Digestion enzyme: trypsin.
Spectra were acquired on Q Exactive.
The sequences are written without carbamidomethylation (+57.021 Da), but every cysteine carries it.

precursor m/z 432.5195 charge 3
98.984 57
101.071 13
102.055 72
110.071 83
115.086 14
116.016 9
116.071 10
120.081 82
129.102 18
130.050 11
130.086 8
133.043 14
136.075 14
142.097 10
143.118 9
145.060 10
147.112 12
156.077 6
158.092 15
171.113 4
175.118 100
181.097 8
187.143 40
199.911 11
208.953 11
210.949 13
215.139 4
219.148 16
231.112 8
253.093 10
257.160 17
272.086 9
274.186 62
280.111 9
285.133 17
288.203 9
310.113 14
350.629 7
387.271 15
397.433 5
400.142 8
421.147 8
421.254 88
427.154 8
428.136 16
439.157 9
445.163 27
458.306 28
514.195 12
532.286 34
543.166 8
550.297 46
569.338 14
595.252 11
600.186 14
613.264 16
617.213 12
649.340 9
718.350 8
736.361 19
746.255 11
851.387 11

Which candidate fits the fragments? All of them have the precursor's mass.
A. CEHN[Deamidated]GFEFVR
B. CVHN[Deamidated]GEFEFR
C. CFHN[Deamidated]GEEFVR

Answer: C, CFHN[Deamidated]GEEFVR.

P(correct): 99%
Assigned peaks:
y1 175.118
y3 421.254
H immonium 110.071
F immonium 120.081
E immonium 102.055
y2 274.186
y4 550.297
y4-H2O 532.286
b3 445.163
y6 736.361
y2-NH3 257.160
int FH 285.133
y1-NH3 158.092
int HN[Deamidated]G 310.113
b5-NH3 600.186
a1 133.043
b5 617.213
b6 746.255
y7 851.387
int HN[Deamidated] 253.093
a2 280.111
int HN[Deamidated]GE 439.157
b4-NH3²⁺ 272.086
y6-H2O 718.350
b4-NH3 543.166
b3-H2O 427.154